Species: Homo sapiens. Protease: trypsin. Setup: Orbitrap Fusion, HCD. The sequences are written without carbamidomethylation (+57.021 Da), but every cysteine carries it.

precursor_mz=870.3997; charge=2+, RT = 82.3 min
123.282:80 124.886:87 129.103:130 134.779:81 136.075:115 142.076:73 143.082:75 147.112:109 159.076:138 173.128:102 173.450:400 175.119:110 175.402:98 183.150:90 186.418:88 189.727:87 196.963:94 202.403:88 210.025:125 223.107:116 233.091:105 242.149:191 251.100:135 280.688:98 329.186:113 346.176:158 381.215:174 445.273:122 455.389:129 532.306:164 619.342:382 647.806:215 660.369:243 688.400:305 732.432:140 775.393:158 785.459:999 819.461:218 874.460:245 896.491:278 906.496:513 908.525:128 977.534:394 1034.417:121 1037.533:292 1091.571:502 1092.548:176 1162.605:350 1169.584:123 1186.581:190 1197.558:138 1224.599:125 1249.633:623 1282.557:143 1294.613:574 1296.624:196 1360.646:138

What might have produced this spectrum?
SAEGTPCYVDSEGIVR
Probability correct: 0.99
Alternative assignments: -

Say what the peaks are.
175.12	y1
660.37	y6
775.39	y7
874.46	y8
1037.53	y9
1197.56	y10
1294.61	y11
647.81	y11++
159.08	b2
136.08	Imm-Y

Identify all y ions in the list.
y1, y6, y7, y8, y9, y10 and y11.